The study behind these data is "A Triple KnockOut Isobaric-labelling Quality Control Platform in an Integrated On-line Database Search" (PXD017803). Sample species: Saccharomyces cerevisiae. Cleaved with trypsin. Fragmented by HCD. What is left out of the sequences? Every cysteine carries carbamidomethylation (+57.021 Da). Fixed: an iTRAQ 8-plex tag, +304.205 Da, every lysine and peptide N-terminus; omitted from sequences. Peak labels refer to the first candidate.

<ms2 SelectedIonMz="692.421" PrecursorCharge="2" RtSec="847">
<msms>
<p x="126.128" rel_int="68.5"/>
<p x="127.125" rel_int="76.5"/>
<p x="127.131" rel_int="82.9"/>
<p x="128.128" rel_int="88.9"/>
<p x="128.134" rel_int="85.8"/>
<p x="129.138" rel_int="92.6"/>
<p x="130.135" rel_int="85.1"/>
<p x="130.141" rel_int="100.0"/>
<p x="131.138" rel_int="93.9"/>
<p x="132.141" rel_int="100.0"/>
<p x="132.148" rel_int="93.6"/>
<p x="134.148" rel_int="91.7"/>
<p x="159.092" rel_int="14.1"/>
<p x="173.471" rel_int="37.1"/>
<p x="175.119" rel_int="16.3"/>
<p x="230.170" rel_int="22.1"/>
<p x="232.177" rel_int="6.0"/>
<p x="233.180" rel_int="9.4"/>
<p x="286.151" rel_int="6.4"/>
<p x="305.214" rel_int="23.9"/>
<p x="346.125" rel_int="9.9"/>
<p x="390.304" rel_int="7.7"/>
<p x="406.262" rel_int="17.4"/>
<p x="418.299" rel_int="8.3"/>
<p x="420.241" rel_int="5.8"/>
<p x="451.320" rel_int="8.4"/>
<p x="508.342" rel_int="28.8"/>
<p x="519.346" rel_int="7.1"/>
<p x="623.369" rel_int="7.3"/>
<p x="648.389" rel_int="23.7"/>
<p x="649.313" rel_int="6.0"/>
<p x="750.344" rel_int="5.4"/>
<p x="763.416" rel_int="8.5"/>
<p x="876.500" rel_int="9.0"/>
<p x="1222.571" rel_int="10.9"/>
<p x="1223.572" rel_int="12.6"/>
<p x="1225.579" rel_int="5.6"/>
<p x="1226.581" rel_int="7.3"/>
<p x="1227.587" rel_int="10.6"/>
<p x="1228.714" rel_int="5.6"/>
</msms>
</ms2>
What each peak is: 508.34 y2 | 305.21 tag ion | 648.39 b3 | 406.26 b1 | 876.50 b5 | 451.32 y1 | 623.37 y3 | 519.35 b2
Candidates: {"TLEIDGK": 0.90}
Modifications: only the fixed ones
Monoisotopic mass: 1382.8231 Da
Explained intensity: 9%
Protein's organism: Saccharomyces cerevisiae